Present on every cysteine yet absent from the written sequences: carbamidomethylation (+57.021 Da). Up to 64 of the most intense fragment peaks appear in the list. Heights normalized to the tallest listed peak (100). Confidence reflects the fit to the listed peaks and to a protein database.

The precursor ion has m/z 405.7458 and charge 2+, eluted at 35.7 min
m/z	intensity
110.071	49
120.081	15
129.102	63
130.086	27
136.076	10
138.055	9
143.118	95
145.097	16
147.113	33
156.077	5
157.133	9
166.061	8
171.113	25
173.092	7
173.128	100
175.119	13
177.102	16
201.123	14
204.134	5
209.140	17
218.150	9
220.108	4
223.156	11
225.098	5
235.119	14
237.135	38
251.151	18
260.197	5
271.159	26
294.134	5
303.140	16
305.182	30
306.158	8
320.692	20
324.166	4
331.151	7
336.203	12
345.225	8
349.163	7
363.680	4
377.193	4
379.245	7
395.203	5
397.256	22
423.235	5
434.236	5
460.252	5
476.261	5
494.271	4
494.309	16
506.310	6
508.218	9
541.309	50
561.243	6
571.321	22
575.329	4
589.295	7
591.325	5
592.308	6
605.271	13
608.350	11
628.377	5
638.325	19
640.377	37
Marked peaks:
y1: 147.113
y2: 218.150
y3: 305.182
y5: 541.309
y5^2: 271.159
y6: 640.377
y6^2: 320.692
b2: 171.113
b5: 506.310
y1-H2O: 129.102
y1-NH3: 130.086
y2-NH3: 201.123
b6-H2O: 575.329
a2: 143.118
internal HVS-H2O: 306.158
internal HVS: 324.166
internal VHV: 336.203
internal HVSA: 395.203
internal VHVS: 423.235
immonium H: 110.071
Potential peptides:
- GIVHVSAK [95%]
PTMs: none | Theoretical neutral mass: 809.4759 Da | Explained intensity: 49% | Protein match: Chaperone protein DnaK (dnaK, A0A857DFR9)

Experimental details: The peptides come from proteins digested with trypsin. Instrument = Orbitrap Exploris 480; fragmentation = HCD.